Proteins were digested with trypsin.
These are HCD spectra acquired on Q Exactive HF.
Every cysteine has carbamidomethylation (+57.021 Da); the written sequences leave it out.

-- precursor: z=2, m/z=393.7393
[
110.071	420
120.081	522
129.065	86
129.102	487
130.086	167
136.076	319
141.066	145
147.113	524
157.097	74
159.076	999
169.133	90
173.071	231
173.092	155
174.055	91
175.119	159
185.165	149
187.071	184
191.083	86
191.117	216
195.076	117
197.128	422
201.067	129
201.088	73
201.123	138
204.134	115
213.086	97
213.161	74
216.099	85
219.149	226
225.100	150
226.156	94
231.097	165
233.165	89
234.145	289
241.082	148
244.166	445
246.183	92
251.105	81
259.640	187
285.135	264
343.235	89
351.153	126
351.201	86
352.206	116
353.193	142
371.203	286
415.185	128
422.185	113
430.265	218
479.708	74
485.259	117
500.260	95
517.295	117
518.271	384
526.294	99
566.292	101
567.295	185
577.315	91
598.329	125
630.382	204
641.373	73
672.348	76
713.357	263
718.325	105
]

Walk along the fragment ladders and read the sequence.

The uncharged mass of the precursor at m/z 393.7393 (2+) is 785.464 Da.

y series, C-terminal end first, starting from the mass of water plus a proton (19.018):
y1 147.113: +128.095 = K
y2 246.183: +99.070 = V
y3 343.235: +97.052 = P
y4 430.265: +87.030 = S
y5 517.295: +87.030 = S
y6 630.382: +113.087 = L/I
Step from the last y ion to MH+: 156.09 = a gap that fits R, or G + V (order open)

Together the steps give <156.09>LSSPVK, with each open stretch written as its mass. L stands for leucine or isoleucine, which have the same mass.

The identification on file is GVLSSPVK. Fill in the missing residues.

GV accounts for the 156.09 gap (calc. 156.090).
Calculated mass 785.465 Da; observed 785.464 Da.

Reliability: 99%
Peaks accounted for: 129.102 [a2], 130.086 [y1-NH3], 147.113 [y1], 157.097 [b2], 246.183 [y2], 343.235 [y3], 430.265 [y4], 517.295 [y5], 630.382 [y6]